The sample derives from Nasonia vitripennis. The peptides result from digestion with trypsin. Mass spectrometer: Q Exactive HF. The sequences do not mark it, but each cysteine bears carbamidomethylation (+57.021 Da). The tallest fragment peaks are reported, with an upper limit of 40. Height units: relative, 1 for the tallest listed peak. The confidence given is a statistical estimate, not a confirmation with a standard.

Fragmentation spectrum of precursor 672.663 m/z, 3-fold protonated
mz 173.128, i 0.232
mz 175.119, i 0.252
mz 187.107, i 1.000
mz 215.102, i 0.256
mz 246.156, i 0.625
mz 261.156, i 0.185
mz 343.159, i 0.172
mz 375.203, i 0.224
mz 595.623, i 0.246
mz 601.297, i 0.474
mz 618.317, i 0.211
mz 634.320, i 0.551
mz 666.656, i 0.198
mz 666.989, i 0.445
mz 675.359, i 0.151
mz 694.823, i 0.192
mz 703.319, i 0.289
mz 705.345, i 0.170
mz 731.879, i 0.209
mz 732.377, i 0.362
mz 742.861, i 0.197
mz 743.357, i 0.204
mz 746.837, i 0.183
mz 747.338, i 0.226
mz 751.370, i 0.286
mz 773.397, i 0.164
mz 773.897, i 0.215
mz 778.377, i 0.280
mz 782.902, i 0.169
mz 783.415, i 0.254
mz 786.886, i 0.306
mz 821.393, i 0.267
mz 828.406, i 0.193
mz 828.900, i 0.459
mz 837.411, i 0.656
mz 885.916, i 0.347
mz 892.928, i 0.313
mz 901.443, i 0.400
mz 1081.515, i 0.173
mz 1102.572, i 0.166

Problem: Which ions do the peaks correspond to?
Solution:
- 175.119: y_1
- 246.156: y_2
- 375.203: y_3
- 694.823: y_11^2
- 751.370: y_12^2
- 786.886: y_13^2
- 837.411: y_14^2
- 901.443: y_15^2
- 601.297: y_15^3
- 634.320: y_16^3
- 215.102: b_2
- 343.159: b_3
- 821.393: b_14^2
- 885.916: b_15^2
- 742.861: y_12-NH3^2
- 778.377: y_13-NH3^2
- 828.406: y_14-H2O^2
- 828.900: y_14-NH3^2
- 892.928: y_15-NH3^2
- 187.107: a_2
- 666.656: precursor-H2O^3
- 666.989: precursor-NH3^3
- 743.357: y_12-NH3^2 isotope

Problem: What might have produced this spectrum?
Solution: DVQTALEEEQRARDEAR
Estimated confidence: almost certain, 99%
Alternative assignments: n/a